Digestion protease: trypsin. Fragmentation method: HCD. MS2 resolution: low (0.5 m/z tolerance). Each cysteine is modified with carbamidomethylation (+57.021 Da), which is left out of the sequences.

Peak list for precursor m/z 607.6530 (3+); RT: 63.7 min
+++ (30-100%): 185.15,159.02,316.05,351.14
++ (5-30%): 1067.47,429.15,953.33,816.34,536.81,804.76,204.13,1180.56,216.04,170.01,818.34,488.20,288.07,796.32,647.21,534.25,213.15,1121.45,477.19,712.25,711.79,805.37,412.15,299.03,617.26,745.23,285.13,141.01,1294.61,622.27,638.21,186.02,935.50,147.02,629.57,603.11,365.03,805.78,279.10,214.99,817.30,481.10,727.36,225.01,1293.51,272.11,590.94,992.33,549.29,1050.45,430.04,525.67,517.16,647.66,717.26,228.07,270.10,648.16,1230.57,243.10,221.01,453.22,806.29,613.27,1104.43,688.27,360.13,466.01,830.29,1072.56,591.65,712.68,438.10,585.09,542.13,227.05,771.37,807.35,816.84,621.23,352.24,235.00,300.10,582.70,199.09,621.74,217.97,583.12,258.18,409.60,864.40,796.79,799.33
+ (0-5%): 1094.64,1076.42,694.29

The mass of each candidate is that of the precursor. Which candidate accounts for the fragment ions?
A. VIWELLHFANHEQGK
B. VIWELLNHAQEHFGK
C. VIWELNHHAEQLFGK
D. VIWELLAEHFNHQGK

VIWELLNHAQEHFGK, candidate B. Per candidate, the matched b and y ions number 15 for A, 20 for B, 11 for C and 14 for D.

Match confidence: secure, 99%
Matched peaks:
147.02  y1
159.02  Imm-W
185.15  a2
204.13  y2
213.15  b2
351.14  y3
352.24  y3 iso1
477.19  y8^2
488.20  y4
534.25  y9^2
590.94  y10^2
603.11  b10^2
617.26  y5
647.21  y11^2
712.25  y12^2
745.23  y6
799.33  y7-NH3
804.76  y13^2
816.34  y7
953.33  y8
1050.45  y9-NH3
1067.47  y9
1180.56  y10